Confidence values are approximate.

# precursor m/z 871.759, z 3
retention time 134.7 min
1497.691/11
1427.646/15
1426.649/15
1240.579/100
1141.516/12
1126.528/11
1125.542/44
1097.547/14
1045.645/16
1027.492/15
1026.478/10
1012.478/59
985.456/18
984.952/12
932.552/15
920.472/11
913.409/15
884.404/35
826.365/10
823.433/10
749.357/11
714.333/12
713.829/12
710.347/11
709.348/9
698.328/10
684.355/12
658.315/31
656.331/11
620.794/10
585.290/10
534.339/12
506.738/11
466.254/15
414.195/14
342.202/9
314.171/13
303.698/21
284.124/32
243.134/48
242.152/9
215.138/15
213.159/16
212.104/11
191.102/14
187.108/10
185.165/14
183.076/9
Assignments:
191.102,y_2
187.108,b_2
658.315,b_6
884.404,b_8
1012.478,b_9
506.738,b_9^2+
1125.542,b_10
1240.579,b_11
620.794,b_11^2+
1426.649,b_12
713.829,b_12^2+
1497.691,b_13
749.357,b_13^2+
984.952,b_18^2+
185.165,internal IV-CO
213.159,internal IV
215.138,internal EI-CO
242.152,internal QI
243.134,internal EI
314.171,internal LEA
342.202,internal VEI
714.333,b_12^2+ iso1
985.456,b_18^2+ iso1
1427.646,b_12 iso1
Peptide candidates: {"VSAERDPEQIDWAADGVEIVLEAT": "strong"}
Modifications: none; Molecular formula: C113H177N29O42; Theoretical neutral mass: 2612.2606 Da; Share of listed intensity explained: 63%; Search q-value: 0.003; Protein: Glyceraldehyde-3-phosphate dehydrogenase (gapC, Q8DVV3); Species: Streptococcus mutans; Neutral mass: 2612.255 Da

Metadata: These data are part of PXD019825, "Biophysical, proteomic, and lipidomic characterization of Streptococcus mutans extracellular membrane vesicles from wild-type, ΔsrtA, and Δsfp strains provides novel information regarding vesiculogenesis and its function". The analysed material came from Streptococcus mutans serotype C. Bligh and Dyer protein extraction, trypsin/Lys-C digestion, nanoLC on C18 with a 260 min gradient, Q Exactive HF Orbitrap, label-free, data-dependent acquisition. Conditions of this sample: material: cytoplasmic membrane; medium: Terleckyj defined medium; genotype: sfp deletion. Enzyme: trypsin. Spectra were acquired on Q Exactive HF.